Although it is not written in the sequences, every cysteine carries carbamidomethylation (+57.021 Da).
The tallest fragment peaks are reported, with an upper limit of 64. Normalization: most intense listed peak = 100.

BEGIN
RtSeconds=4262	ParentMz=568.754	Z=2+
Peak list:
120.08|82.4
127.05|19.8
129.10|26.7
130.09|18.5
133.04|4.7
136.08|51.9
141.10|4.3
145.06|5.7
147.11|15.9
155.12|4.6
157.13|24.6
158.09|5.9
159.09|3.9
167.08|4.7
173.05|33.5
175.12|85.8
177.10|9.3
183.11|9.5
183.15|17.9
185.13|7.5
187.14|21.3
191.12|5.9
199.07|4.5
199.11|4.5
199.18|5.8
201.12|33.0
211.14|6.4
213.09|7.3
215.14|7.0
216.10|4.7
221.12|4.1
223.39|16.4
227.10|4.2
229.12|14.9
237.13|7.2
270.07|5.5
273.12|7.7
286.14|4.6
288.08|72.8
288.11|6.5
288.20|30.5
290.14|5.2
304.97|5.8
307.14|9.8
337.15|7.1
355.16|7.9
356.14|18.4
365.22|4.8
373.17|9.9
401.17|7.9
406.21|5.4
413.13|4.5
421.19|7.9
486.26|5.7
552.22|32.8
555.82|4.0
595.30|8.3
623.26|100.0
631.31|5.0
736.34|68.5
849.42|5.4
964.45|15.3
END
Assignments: 175.12 -> y1 +R; 290.14 -> y2 +D; 421.19 -> y3 +M; 552.22 -> y4 +M; 623.26 -> y5 +A; 736.34 -> y6 +L; 849.42 -> y7 +L; 964.45 -> y8 +D; 173.05 -> b2 +GD; 288.08 -> b3 +D; 401.17 -> b4 +L; 158.09 -> y1-NH3; 273.12 -> y2-NH3; 270.07 -> b3-H2O; 145.06 -> a2; 373.17 -> a4; 157.13 -> LA-CO internal; 185.13 -> LA internal; 201.12 -> DL-CO internal; 229.12 -> DL internal
Plausible peptides:
- GDDLLAMMDR (99%)
Modifications: none | Monoisotopic mass: 1135.5002 Da | Share of listed intensity explained: 52% | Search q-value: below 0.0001 | Protein: Protein OSCP1 (Oscp1, Q8BHW2) | Location: 369-378 | Taxon: Mus musculus | Measured neutral mass: 1135.493 Da | Order not shown by the fragments: G1-D2

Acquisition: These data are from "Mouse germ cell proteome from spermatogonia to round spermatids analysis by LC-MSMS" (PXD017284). The sample was obtained from Mus musculus. Recorded for this sample: material: male germ cells; fraction: fraction 1. Proteins were digested with trypsin. Instrument: Q Exactive HF (fragmentation by HCD).